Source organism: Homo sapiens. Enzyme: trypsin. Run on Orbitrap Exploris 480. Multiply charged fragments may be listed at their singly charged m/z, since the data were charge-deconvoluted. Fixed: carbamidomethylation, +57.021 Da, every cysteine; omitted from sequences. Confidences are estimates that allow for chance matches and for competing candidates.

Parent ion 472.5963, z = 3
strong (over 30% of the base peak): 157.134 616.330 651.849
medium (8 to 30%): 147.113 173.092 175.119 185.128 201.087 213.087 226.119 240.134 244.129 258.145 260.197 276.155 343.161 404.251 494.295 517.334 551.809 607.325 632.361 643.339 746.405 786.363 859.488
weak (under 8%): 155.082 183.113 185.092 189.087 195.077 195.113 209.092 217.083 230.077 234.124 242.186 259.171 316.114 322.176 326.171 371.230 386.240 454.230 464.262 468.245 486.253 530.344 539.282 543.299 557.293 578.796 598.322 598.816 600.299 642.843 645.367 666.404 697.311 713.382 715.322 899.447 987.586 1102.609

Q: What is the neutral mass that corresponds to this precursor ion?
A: It is 1414.767 Da, since (m/z − 1.00728) × 3 gives that value.

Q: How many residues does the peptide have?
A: 12 residues.

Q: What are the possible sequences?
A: IAQ(deam)DKLNDIKEK
How sure: 99%

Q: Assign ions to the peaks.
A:
147.113,y_1+
157.134,a_2+
173.092,AQ(deam)-CO internal
185.128,b_2+
201.087,AQ(deam) internal
230.077,ND internal
242.186,KL internal
244.129,DK internal
258.145,y_2-H2O+
259.171,y_4++
276.155,y_2+
316.114,AQ(deam)D internal
343.161,LND internal
371.230,IKE internal
386.240,y_3-H2O+
404.251,y_3+
486.253,Q(deam)DKL internal
494.295,y_8++
517.334,y_4+
539.282,b_5-H2O+
543.299,y_9-NH3++
551.809,y_9++
557.293,b_5+
607.325,y_10-H2O++
616.330,y_10++
632.361,y_5+
642.843,y_11-H2O++
643.339,y_11-NH3++
651.849,y_11++
746.405,y_6+
859.488,y_7+
899.447,b_8+
987.586,y_8+
1102.609,y_9+

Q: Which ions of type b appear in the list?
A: b2, b5 and b8.

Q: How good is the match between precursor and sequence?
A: Calculated m/z 472.5962 implies an error of +0.2 ppm.

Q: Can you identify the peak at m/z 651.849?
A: Peak at m/z 651.849, assigned y_11++: the last 11 residues (AQDKLNDIKEK), charge 2+.